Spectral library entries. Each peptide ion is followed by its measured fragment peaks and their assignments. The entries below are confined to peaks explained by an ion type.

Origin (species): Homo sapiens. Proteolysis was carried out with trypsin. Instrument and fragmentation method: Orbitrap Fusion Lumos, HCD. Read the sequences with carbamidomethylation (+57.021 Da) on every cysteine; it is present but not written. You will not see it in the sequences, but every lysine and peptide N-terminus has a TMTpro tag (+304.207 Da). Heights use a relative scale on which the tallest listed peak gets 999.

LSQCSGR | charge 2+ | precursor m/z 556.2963
112.087/115 imm R-NH3,
157.108/78 y_1-H2O,
158.092/719 y_1-NH3,
175.119/872 y_1,
215.113/254 y_2-NH3,
232.140/264 y_2,
302.145/281 y_3-NH3,
305.214/351 intact tag,
319.172/326 y_3,
390.303/258 a_1,
418.298/999 b_1,
462.176/373 y_4-NH3,
479.202/223 y_4,
487.320/91 b_2-H2O,
505.330/515 b_2,
547.290/478 precursor-H2O²⁺,
590.236/89 y_5-NH3,
605.393/151 a_3,
607.261/176 y_5,
615.378/165 b_3-H2O,
633.388/750 b_3,
677.265/132 y_6-NH3,
694.292/927 y_6,
765.427/139 a_4,
793.418/384 b_4,
852.457/121 a_5,
880.453/202 b_5
Assignment confidence: 0.99

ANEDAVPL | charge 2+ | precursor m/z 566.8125
229.154/999 y_2,
305.214/20 intact tag,
348.257/13 a_1,
376.251/75 b_1,
490.294/65 b_2,
619.337/56 b_3,
734.363/495 b_4,
777.406/75 a_5,
788.374/14 b_5-NH3,
805.400/582 b_5,
876.474/94 a_6,
904.469/165 b_6
Assignment confidence: 0.99

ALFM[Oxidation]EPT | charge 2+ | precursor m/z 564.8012
120.066/52 y_1,
120.081/184 imm F,
199.107/71 y_2-H2O,
209.092/58 internal EP-H2O,
217.118/999 y_2,
227.103/16 internal EP,
259.075/40 internal M[Oxidation]E-H2O,
277.085/54 internal M[Oxidation]E,
295.111/20 internal FM[Oxidation],
305.214/43 intact tag,
328.150/18 y_3-H2O,
348.256/57 a_1,
376.252/289 b_1,
424.153/13 internal FM[Oxidation]E,
461.341/47 a_2,
489.336/490 b_2,
532.801/15 precursor-CH4SO²⁺,
608.409/140 a_3,
636.404/730 b_3,
719.441/201 b_4-CH4SO,
783.439/188 b_4,
848.483/206 b_5-CH4SO,
884.486/85 a_5,
912.481/159 b_5
Assignment confidence: 0.99